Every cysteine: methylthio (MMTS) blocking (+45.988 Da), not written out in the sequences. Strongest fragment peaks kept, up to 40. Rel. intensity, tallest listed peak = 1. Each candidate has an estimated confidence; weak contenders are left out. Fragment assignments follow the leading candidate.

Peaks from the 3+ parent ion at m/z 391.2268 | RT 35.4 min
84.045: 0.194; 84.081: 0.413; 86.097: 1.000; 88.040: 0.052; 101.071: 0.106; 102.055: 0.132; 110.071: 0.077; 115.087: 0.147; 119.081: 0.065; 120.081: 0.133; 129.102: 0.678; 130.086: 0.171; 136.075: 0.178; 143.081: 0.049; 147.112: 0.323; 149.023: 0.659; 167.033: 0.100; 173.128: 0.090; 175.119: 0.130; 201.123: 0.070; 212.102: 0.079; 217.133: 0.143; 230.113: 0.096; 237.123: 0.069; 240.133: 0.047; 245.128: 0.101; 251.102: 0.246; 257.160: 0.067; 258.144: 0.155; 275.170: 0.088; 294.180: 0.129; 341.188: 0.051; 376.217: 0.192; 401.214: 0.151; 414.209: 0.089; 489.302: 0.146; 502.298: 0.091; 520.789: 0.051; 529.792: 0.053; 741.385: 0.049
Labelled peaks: 147.112 -> y1 +K, 275.170 -> y2 +Q, 376.217 -> y3 +T, 489.302 -> y4 +I, 529.792 -> y9++, 129.102 -> y1-H2O, 130.086 -> y1-NH3, 257.160 -> y2-H2O, 258.144 -> y2-NH3, 520.789 -> y9-H2O++, 84.045 -> E-H2O immonium, 84.081 -> K-NH3 immonium, 86.097 -> L/I immonium, 101.071 -> Q immonium, 102.055 -> E immonium
Proposed peptides:
1) IKPNTEITQK, 99%
Modifications: none | Error: -1.9 ppm | Bonds covered: 5 of 9 | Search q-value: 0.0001 | Protein: Proteasome component ECM29 (ECM29, P38737) | Residues: 1708-1717 | Taxon: Saccharomyces cerevisiae | Order not shown by the fragments: K2-E6

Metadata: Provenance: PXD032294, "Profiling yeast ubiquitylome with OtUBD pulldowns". Species of origin: Saccharomyces cerevisiae. enzyme=trypsin. The peptides were measured on Q Exactive.